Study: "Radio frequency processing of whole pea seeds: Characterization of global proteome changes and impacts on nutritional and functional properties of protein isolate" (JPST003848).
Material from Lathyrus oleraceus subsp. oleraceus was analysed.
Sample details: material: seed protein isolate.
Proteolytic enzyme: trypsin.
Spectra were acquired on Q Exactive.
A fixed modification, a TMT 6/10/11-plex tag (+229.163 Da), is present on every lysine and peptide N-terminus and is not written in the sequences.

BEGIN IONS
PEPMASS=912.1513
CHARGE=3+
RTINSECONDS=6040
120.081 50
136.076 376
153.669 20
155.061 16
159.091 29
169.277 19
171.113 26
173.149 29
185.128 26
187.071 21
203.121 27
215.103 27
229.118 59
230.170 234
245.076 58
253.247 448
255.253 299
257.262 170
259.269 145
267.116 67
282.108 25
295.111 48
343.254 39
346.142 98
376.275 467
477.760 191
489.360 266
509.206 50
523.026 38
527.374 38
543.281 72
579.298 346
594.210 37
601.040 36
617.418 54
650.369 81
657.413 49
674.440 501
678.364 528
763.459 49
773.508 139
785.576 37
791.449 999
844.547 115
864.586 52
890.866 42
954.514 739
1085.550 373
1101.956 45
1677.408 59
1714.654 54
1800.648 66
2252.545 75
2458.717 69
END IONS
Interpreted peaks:
ion	m/z
immonium Y	136.076
AV internal	171.113
AI internal	185.128
DA internal	187.071
VD internal	215.103
EV internal	229.118
tag ion	230.170
DE internal	245.076
YM-CO internal	267.116
YM internal	295.111
MVD internal	346.142
y1	376.275
y2	489.360
YMVD internal	509.206
b3	579.298
y3	617.418
a4	650.369
y4-NH3	657.413
y4	674.440
b4	678.364
a5	763.459
y5	773.508
b5	791.449
y6	844.547
b6	954.514
b7	1085.550
Proposed peptide: GYEVIYMVDAIDEYAVGQLK
Estimated confidence: uncertain, 50%
Not ruled out: GYEVLYMVDAIDEYAVGQLK - uncertain, 50%
Precursor neutral mass: 2733.432 Da